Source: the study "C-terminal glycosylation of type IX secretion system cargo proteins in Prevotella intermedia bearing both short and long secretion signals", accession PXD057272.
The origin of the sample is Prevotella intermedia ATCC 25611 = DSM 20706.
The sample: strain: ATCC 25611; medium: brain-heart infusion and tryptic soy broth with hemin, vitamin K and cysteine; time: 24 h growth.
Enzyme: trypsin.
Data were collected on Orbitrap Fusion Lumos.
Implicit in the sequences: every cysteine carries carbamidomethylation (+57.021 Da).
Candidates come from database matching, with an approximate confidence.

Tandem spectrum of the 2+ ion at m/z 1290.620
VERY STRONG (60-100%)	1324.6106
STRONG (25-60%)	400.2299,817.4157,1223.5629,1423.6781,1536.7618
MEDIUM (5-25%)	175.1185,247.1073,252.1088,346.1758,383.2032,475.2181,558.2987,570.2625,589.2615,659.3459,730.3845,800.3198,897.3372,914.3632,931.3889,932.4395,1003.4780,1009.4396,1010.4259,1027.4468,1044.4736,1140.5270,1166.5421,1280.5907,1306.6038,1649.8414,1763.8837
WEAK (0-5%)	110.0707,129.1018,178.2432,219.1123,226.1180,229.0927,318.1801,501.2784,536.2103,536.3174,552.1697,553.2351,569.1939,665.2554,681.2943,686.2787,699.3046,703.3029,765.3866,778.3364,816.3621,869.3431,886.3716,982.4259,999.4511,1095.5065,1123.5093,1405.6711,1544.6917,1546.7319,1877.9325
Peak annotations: no assignments
Suggested sequence: unassigned